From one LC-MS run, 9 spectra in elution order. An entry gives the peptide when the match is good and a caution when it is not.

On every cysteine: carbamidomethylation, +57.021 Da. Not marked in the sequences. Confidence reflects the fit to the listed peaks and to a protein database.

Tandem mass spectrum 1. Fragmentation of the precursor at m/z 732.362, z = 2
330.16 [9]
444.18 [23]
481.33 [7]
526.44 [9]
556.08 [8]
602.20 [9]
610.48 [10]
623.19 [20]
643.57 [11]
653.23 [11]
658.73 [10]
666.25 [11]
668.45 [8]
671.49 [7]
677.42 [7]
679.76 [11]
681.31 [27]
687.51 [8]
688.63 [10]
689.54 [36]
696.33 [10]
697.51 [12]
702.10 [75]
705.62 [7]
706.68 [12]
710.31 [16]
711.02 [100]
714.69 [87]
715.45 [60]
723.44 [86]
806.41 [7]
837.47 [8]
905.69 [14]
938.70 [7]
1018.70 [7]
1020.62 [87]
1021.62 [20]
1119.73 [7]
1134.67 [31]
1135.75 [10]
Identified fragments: y3 = 481.33, y4 = 610.48, y5 = 681.31, y8 = 1020.62, y9 = 1134.67, b3 = 330.16, b4 = 444.18, b6-NH3 = 653.23, b8-NH3 = 837.47, parent-H2O^2 = 723.44, y8 iso1 = 1021.62, y9 iso1 = 1135.75
ID: NSQNPELAEK(carb)YK (35%); another sequence or form (65%)

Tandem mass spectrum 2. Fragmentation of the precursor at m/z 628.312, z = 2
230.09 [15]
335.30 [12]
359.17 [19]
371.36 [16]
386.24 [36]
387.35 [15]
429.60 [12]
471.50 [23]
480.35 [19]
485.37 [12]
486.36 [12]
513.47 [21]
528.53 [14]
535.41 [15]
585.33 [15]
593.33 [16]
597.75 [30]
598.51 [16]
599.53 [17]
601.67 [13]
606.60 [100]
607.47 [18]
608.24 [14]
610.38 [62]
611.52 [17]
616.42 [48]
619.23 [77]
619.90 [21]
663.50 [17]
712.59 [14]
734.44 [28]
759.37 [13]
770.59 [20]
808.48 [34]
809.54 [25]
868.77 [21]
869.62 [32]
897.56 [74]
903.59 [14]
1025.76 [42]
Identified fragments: y3 = 335.30, y5 = 535.41, y6 = 663.50, y7 = 734.44, y8 = 897.56, b3 = 359.17, b5 = 593.33, b7 = 808.48, b8-H2O = 903.59, parent-H2O^2 = 619.23
ID: (carb)-DTVYAQSLTSK (75%); another sequence or form (25%)

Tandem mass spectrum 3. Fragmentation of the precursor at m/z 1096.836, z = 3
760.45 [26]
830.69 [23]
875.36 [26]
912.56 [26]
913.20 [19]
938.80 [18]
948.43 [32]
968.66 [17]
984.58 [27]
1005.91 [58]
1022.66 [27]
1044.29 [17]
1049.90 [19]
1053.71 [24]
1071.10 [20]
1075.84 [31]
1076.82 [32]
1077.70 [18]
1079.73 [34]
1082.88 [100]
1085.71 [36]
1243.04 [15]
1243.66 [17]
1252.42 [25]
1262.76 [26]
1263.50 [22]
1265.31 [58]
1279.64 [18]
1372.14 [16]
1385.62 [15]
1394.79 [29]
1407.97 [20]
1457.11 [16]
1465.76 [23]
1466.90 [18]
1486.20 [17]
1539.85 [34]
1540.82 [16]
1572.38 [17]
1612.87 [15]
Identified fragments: no ion series assigned
ID: unidentified

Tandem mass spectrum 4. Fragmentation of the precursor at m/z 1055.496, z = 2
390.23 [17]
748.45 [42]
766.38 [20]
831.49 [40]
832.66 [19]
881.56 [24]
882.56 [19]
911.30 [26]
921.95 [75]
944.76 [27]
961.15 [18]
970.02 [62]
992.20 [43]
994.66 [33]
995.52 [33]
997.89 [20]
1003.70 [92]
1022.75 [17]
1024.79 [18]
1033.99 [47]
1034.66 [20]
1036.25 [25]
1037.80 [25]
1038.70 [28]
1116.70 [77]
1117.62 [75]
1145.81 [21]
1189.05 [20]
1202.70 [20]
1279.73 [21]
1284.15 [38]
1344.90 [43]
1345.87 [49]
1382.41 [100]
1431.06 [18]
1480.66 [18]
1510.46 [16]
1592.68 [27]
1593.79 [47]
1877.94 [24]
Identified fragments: y4 = 390.23, y8 = 831.49, y9 = 944.76, y11 = 1116.70, y13 = 1344.90, b6 = 766.38, b7 = 881.56, b8 = 994.66, b11 = 1279.73, b14 = 1592.68, b6-H2O = 748.45, y8 iso1 = 832.66
ID: (carb)-EYDDSIDLGDIEALQGVSK (35%); another sequence or form (65%)

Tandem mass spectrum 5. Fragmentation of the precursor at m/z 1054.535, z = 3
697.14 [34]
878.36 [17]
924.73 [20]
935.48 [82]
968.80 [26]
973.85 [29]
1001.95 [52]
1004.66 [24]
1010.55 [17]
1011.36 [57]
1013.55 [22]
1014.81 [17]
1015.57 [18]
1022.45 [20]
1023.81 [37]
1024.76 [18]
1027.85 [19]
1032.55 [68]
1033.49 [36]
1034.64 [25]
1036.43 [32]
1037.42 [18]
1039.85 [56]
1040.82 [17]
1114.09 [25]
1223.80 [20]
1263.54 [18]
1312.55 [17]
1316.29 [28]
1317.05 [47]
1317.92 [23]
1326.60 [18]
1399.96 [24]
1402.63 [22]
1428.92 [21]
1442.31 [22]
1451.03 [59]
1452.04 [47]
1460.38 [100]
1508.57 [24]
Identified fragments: no ion series assigned
ID: no reliable match

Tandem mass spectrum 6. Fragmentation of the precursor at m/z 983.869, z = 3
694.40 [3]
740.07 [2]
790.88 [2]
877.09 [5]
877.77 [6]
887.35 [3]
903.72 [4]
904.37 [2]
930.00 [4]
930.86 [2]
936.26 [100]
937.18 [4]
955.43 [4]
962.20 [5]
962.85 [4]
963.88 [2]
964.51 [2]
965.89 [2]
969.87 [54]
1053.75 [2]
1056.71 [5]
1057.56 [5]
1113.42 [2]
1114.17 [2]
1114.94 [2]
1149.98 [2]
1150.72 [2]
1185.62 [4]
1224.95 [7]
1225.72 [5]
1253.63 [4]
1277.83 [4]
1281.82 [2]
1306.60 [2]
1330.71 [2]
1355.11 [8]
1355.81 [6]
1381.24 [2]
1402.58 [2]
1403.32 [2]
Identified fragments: y17^2 = 877.09, y26^2 = 1355.11, y27^3 = 936.26
ID: (carb)-TPPELAADIMDRGIVLTGGGALLRNLDK (35%); another sequence or form (65%)

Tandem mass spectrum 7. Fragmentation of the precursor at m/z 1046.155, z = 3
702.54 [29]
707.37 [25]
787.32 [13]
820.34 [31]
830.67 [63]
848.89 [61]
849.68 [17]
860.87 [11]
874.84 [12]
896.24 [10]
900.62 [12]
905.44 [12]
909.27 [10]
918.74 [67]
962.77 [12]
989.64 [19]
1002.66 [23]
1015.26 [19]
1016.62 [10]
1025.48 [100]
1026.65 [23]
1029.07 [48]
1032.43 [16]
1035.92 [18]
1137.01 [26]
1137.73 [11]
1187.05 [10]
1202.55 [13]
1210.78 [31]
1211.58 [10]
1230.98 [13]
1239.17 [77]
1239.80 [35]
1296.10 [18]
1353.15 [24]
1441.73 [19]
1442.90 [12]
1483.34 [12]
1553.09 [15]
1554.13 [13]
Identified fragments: y13^2 = 820.34, y14^2 = 848.89, y15^2 = 905.44, y17^2 = 1035.92, y19^2 = 1137.01, y23^2 = 1353.15, b12 = 1441.73, b12 iso1 = 1442.90
ID: (carb)-EMEDLGFSDFNLGPEPEFFLFKLDEK (30%); another sequence or form (70%)

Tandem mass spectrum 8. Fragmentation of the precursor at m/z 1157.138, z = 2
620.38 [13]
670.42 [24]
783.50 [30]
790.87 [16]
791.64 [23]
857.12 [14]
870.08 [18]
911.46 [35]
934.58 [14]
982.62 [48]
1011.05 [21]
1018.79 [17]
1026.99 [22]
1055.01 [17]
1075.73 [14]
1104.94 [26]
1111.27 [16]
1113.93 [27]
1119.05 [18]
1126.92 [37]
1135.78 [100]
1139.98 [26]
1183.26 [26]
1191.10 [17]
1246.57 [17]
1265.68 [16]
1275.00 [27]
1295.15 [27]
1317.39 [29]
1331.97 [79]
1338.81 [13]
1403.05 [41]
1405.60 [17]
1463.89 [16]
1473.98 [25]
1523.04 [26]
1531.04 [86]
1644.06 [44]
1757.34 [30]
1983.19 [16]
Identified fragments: y7 = 791.64, y10 = 1104.94, y12 = 1275.00, y13 = 1331.97, y14 = 1403.05, y15 = 1473.98, y16 = 1531.04, y17 = 1644.06, y18 = 1757.34, y21^2 = 1026.99, b6 = 670.42, b7 = 783.50, b9 = 911.46, b10 = 982.62, b14 = 1338.81, b16 = 1523.04, b20 = 1983.19, y18-H2O^2 or b18-H2O^2 = 870.08
ID: (carb)-SMTGHLLGAAGGIEAIFSILAIK (75%); another sequence or form (25%)

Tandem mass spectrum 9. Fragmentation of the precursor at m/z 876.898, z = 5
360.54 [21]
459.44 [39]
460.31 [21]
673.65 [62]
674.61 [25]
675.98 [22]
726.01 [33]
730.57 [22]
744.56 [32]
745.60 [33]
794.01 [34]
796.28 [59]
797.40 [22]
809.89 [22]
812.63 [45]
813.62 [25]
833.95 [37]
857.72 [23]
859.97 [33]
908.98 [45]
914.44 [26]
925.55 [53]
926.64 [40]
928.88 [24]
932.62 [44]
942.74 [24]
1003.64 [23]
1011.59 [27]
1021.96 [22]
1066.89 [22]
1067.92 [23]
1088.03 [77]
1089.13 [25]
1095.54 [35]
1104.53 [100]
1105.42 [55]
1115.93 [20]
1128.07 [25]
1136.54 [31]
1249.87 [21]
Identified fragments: y3 = 360.54, y4 = 459.44, y6 = 673.65, y7 = 744.56, y8 = 857.72, y9 = 928.88, y18^2 = 942.74, y21^2 = 1104.53, b7 = 812.63, b8 = 925.55, b19^2 = 1088.03, b20^2 = 1136.54, y6 iso1 = 674.61, b7 iso1 = 813.62, b8 iso1 = 926.64
ID: ITNIQEILPVLEQVVQQGK(carb)PLLLIAEDVEGEALATLVVNK (30%); another sequence or form (70%)

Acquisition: The sample comes from Bacillus subtilis subsp. subtilis str. 168. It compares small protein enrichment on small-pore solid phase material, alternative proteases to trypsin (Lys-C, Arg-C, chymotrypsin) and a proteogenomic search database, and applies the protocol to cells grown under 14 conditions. Experimental condition: strain: 168 trp+; material: cells; extract: Lys-C digest; method: LTQ Orbitrap Elite, CID. Proteolysis: trypsin. Spectra were acquired by CID fragmentation. The fragment scans are low resolution (about ±0.5 m/z).